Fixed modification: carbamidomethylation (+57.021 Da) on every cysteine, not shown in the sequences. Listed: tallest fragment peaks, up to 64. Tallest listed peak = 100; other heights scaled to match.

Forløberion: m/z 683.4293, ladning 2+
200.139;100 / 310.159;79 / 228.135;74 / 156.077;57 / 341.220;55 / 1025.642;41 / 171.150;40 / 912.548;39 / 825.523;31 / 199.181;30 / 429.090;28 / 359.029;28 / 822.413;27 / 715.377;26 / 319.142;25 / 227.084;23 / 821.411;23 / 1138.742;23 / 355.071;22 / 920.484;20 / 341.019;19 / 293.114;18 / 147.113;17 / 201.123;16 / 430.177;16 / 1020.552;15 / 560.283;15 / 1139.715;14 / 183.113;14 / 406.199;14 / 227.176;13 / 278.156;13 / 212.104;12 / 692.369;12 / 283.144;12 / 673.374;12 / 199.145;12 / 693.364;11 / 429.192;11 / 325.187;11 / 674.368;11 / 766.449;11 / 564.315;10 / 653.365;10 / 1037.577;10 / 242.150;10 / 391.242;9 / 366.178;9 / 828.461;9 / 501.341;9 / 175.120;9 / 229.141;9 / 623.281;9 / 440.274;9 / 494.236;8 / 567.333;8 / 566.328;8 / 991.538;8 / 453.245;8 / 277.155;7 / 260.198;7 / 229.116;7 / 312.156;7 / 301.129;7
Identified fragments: 147.113: y(1), 200.139: a(2), 228.135: b(2), 260.198: y(2), 325.187: int PNI, 341.220: b(3), 453.245: int PNIQ, 501.341: y(4), 566.328: int PNIQL, 825.523: y(7), 912.548: y(8), 1025.642: y(9)
Ranking:
#1 NLIISPNIQLIK (confidence 0.99)
PTMs: none
Formula: C63H112N16O17
Monoisotopic mass: 1364.8391 Da
Mass error: +3.6 ppm
Matched intensity: 31%
Backbone bonds with an ion: 7 of 11
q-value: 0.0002
Observed mass: 1364.844 Da
Order taken from the database: N1-L2, P6-I8, Q9-L10

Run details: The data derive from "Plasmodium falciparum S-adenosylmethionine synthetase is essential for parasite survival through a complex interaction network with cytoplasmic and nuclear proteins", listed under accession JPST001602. Digestion: trypsin. Fragment ions were generated by HCD.